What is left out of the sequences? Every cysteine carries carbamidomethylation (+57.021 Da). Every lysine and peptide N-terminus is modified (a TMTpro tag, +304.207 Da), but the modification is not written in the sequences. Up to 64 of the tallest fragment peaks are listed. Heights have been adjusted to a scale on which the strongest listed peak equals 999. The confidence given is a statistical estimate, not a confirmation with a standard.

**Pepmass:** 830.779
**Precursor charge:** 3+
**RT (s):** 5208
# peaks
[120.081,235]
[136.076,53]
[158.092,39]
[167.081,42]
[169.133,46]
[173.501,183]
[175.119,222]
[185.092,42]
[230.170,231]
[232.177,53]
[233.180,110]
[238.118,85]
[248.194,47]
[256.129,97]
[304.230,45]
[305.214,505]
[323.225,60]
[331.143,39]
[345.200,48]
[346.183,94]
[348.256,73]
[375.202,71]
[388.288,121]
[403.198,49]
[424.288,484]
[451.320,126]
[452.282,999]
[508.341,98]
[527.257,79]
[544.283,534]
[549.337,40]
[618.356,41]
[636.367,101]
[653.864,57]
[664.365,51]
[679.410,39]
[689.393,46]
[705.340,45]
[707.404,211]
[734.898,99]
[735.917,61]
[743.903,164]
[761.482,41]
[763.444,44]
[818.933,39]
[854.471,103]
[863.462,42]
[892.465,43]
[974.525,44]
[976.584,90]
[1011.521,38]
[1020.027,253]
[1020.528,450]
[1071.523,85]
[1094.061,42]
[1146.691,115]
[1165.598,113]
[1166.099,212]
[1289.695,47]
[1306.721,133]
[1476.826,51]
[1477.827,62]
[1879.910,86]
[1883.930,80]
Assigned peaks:
| m/z | ion |
|---|---|
| 175.119 | y1 +R |
| 346.183 | y3 +GN |
| 544.283 | y5 +PT |
| 976.584 | y6 +K |
| 1146.691 | y8 +GL |
| 1306.721 | y9 +C |
| 653.864 | y9++ |
| 1476.826 | y11 +GI |
| 818.933 | y12++ +C |
| 892.465 | y13++ +F |
| 1020.027 | y16++ +PSA |
| 452.282 | b1 +F |
| 549.337 | b2 +P |
| 636.367 | b3 +S |
| 707.404 | b4 +A |
| 854.471 | b5 +F |
| 1071.523 | b7 +CG |
| 158.092 | y1-NH3 |
| 527.257 | y5-NH3 |
| 1289.695 | y9-NH3 |
| 1011.521 | y16-NH3++ |
| 618.356 | b3-H2O |
| 689.393 | b4-H2O |
| 424.288 | a1 |
| 679.410 | a4 |
| 167.081 | int PS-H2O |
| 185.092 | int PS |
| 238.118 | int PSA-H2O |
| 256.129 | int PSA |
| 331.143 | int CGI |
| 403.198 | int PSAF |
| 763.444 | int CGLK |
| 120.081 | imm. F |
| 305.214 | whole tag |
| 1020.528 | y16++ isotope |
| 1477.827 | y11 isotope |
Proposed peptides:
  FPSAFCGICGLKPTGNR (confident, 99%)
Mods: only the fixed ones | Calculated mass: 2489.3169 Da | Matched intensity: 70% | Backbone bonds with an ion: 13 of 16 | From protein: Fatty-acid amide hydrolase 1 (Faah, P97612) | Position in protein: 244-260

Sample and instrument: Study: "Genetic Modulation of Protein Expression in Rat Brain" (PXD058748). Derived from Rattus norvegicus. Proteolytic enzyme: trypsin. For these measurements the instrument was Orbitrap Fusion and fragmentation was done by HCD.